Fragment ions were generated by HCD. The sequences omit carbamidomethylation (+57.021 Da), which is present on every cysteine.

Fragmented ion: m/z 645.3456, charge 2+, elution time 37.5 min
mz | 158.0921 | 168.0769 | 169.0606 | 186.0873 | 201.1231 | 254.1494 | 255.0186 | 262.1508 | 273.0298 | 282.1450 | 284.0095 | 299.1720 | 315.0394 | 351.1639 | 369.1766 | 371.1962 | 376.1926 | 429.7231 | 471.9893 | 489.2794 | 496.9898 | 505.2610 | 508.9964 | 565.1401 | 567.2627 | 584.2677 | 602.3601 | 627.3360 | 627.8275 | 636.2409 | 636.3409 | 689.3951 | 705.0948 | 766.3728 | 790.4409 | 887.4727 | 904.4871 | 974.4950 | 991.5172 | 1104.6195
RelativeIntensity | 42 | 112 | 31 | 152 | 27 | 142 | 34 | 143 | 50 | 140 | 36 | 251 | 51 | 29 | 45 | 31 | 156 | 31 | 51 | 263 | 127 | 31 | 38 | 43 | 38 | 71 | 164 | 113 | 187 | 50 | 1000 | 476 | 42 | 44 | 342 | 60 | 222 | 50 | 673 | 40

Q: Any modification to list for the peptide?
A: No, none to report.

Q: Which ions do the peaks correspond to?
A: {"y2": 262.15, "y3": 376.19, "y4": 489.28, "y5": 602.36, "y6": 689.40, "y7": 790.44, "y8": 904.49, "y9": 991.52, "b2": 186.09, "b3": 299.17, "y9-NH3": 974.50, "b2-H2O": 168.08, "b2-NH3": 169.06, "b3-NH3": 282.15, "b4-NH3": 369.18, "b6-NH3": 584.27, "a2": 158.09, "p-H2O(2+)": 636.34, "internal IS": 201.12}

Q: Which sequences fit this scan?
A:
#1 QGISNTSLLNSR, 99%

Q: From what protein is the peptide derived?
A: Mitochondrial fission regulator 2 (MTFR2, Q6P444), residues 373 to 384.

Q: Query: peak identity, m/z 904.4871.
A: The ion observed at m/z 904.4871 is y8. It represents the last 8 residues (NTSLLNSR), charge 1+.

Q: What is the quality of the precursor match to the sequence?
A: Calculated m/z: 645.3440; error: +2.4 ppm.